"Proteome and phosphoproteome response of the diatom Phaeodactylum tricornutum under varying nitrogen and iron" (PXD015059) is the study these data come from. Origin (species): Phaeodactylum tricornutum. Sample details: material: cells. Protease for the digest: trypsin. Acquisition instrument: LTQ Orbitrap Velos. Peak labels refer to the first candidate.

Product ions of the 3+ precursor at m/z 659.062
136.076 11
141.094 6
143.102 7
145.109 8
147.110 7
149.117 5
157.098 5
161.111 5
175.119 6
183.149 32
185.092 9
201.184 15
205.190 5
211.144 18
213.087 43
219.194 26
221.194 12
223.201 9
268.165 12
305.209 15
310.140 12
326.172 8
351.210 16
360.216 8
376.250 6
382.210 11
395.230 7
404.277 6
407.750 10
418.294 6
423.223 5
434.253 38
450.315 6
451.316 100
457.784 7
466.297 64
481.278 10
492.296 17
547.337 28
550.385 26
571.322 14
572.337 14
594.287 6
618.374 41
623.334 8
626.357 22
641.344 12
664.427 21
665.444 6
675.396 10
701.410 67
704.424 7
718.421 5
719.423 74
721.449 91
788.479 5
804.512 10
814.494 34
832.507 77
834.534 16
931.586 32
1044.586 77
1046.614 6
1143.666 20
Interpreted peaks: 451.316: y_1, 550.385: y_2, 664.427: y_3, 721.449: y_4, 834.534: y_5, 931.586: y_6, 466.297: y_6^2+, 1046.614: y_7, 1143.666: y_8, 572.337: y_8^2+, 434.253: b_1, 547.337: b_2, 618.374: b_3, 719.423: b_4, 832.507: b_5, 1044.586: b_7, 704.424: y_4-NH3, 457.784: y_6-NH3^2+, 701.410: b_4-H2O, 814.494: b_5-H2O, 804.512: a_5, 183.149: internal LP-CO, 185.092: internal PD-CO, 211.144: internal LP, 213.087: internal PD, 268.165: internal PLG, 310.140: internal PDP, 326.172: internal LPD, 382.210: internal PLGN, 423.223: internal LPDP, 481.278: internal PLGNV, 594.287: internal PDPLGN
Candidate: [+304.2054]-Q[+0.9840]LATLPDPLGNVK[+304.2054] - 99%
Modifications: an iTRAQ 8-plex tag on the N-terminus, deamidation on Q1 and an iTRAQ 8-plex tag on K13; Intensity explained: 77%; Cleavages seen: 12 of 12; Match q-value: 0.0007; Protein match: Delta-1-pyrroline-5-carboxylate synthase (P5CS, B7GBH2); Protein's organism: Phaeodactylum tricornutum; Precursor neutral mass: 1974.164 Da; Order taken from the database: none